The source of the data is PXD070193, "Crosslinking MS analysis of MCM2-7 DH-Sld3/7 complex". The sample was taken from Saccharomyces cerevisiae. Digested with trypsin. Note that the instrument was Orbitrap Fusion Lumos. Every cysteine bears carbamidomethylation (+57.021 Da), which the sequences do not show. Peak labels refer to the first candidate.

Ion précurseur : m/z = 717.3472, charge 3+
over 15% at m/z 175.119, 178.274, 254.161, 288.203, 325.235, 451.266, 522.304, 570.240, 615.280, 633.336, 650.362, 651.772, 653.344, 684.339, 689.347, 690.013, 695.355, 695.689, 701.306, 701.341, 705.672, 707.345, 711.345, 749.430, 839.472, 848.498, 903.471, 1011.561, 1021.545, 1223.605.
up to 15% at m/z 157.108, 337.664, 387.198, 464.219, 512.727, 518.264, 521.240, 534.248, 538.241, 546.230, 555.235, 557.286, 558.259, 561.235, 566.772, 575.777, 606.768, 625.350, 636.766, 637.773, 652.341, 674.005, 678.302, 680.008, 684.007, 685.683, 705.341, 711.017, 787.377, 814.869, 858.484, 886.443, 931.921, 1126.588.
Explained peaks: 749.430: y6, 650.362: y5, 1011.561: y8, 522.304: y4, 711.345: p-H2O+++, 175.119: y1, 254.161: b2, 848.498: y7, 570.240: b10++, 451.266: y3, 633.336: y5-NH3, 651.772: b11++, 288.203: y2, 325.235: a3, 701.306: b12++, 575.777: y9++, 561.235: b10-H2O++, 886.443: b8, 787.377: b7, 157.108: y1-H2O, 814.869: b14++, 652.341: b6-CH4SO, 566.772: y9-H2O++, 931.921: b16++
Candidate sequences:
1) RPVM[+15.9949]SEAVNDYVVQAYIR with an aluminium ion in place of three protons (+23.958 Da) (unlocalised), probability 0.85
Neutral mass: 2149.020 Da